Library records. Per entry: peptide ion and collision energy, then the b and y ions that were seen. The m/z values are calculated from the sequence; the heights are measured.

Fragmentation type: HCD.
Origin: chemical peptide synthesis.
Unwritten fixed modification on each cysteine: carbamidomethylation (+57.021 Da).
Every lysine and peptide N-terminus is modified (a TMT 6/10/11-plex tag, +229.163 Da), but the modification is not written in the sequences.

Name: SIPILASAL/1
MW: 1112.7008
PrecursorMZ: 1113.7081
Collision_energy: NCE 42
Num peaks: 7
203.139 1 y2
317.202 100 b1
430.286 50 b2
527.339 8 b3
640.423 11 b4
753.507 4 b5
824.544 1 b6

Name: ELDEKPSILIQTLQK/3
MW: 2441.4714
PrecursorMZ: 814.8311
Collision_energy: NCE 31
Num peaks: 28
359.213 16 b1
376.276 56 y1
472.297 6 b2
504.334 34 y2
537.316 31 b5^2
585.842 5 b6^2
587.324 35 b3
617.418 27 y3
629.358 17 b7^2
685.900 49 b8^2
716.366 10 b4
718.466 47 y4
742.442 100 b9^2
798.984 95 b10^2
846.525 51 y5
863.014 63 b11^2
864.063 20 y11^2
913.537 33 b12^2
928.585 42 y12^2
959.609 38 y6
970.079 19 b13^2
986.098 8 y13^2
1034.109 12 b14^2
1042.640 14 y14^2
1072.693 22 y7
1369.862 19 y10
1483.877 5 b9
1596.961 5 b10

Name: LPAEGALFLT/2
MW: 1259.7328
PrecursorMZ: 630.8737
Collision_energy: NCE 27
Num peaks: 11
233.150 10 y2
343.254 4 b1
380.218 2 y3
511.344 1 b3
621.361 1 y6
640.387 3 b4
697.408 11 b5
768.445 75 b6
881.529 100 b7
1028.598 57 b8
1141.682 1 b9